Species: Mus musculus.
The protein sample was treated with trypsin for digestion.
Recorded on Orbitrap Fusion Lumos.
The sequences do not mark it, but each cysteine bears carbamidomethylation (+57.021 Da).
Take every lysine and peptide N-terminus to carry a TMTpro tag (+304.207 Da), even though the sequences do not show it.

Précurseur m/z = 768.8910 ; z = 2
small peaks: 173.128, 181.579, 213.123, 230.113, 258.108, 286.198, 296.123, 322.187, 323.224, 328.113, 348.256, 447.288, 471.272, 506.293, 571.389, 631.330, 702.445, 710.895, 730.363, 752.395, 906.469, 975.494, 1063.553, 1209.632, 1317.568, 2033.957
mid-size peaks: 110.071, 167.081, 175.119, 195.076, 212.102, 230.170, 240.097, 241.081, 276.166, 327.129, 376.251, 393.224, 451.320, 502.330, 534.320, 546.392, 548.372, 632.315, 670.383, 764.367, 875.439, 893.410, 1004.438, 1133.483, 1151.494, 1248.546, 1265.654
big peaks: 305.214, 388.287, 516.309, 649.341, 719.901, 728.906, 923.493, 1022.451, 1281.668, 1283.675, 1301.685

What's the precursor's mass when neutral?
1535.767 Da [(m/z − 1.00728) × 2].

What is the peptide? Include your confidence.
{"AAS[Phospho]PGPPGLETR": "99%"}

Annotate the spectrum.
719.901 = precursor-H3PO4++, 923.493 = y_9+, 305.214 = whole tag, 516.309 = b_3-H3PO4+, 175.119 = y_1+, 376.251 = b_1+, 276.166 = y_2+, 670.383 = b_5-H3PO4+, 348.256 = a_1+, 1063.553 = y_11-H3PO4+, 447.288 = b_2+, 752.395 = y_7-NH3+, 906.469 = y_9-NH3+

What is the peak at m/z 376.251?
m/z 376.251 corresponds to b_1+, i.e. the first residue (A), charge 1+.

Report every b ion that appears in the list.
b1 and b2.

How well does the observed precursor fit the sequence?
Error +0.3 ppm vs. calculated m/z 768.8908.

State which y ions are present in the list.
y1, y2 and y9.